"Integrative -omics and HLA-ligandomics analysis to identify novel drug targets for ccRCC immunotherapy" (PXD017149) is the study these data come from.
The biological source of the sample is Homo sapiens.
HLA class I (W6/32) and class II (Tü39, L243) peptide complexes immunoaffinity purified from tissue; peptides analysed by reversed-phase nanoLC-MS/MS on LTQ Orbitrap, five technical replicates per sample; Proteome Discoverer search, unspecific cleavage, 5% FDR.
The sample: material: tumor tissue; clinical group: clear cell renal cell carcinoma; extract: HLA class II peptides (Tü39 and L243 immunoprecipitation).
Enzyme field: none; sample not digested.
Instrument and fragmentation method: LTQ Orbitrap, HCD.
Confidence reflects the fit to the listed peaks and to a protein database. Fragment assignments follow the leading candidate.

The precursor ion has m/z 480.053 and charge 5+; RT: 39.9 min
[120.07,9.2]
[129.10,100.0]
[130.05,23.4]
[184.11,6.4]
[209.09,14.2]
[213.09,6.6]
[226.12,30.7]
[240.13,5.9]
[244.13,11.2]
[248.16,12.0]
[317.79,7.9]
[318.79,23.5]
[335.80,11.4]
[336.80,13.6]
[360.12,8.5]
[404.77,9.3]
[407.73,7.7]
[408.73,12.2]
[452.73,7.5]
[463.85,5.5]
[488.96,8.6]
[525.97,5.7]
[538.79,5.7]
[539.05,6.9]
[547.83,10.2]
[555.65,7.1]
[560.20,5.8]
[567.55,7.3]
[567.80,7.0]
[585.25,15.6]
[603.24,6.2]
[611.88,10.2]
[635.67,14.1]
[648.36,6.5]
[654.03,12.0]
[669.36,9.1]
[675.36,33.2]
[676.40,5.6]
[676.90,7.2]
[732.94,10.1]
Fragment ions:
120.07  y1+
130.05  b1+
248.16  y2+
360.12  int. PDM(ox)
488.96  y12+++
547.83  y9++
555.65  y14+++
560.20  int. PDM(ox)AE
585.25  b5+
611.88  y10++
675.36  y17+++
676.40  y11++
676.90  y11++ 13C
732.94  y12++
Peptide matches:
  (ac)-SDKPDM(ox)AEIEKFDKSKLKKT 0.99
Mods: acetylation on the N-terminus and oxidation on M6
Theoretical neutral mass: 2395.2305 Da
Explained intensity: 32%
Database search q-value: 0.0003
Protein match: Thymosin beta-4 (TMSB4X, P62328)
Residues: 2-21
Precursor neutral mass: 2395.229 Da
Order not shown by the fragments: D2-K3, P4-D5, A7-E8, F12-K18